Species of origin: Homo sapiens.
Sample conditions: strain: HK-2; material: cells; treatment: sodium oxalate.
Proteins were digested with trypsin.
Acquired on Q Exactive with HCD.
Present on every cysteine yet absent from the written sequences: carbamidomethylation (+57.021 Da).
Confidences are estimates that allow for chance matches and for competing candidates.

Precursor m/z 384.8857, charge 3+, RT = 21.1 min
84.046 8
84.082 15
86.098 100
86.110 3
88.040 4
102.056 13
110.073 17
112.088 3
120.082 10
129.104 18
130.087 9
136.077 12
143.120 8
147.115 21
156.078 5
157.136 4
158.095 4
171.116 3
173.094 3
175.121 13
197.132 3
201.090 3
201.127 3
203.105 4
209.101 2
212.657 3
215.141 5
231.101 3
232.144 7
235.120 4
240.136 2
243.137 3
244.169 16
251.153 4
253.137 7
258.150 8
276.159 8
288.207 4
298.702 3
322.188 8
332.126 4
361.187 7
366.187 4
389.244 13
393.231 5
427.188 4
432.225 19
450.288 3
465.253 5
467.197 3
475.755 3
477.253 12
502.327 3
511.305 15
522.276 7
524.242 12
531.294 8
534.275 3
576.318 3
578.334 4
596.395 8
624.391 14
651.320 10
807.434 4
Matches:
1) AIHAEEILEK (0.99)
Modified residues: none; Elemental formula: C51H85N13O17; Monoisotopic mass: 1151.6186 Da; Share of listed intensity explained: 50%; Protein match: Epithelial membrane protein 3 (EMP3, P54852); Peptide ends: one end was not made by the enzyme
Annotation:
  84.046 Imm-E-H2O
  84.082 Imm-K-NH3
  86.098 Imm-L/I
  102.056 Imm-E
  110.073 Imm-H
  129.104 y1-H2O
  130.087 y1-NH3
  147.115 y1
  157.136 a2
  258.150 y2-H2O
  276.159 y2
  322.188 b3
  389.244 y3
  393.231 b4
  467.197 int. HAEE
  475.755 y8-H2O++
  502.327 y4
  522.276 b5
  651.320 b6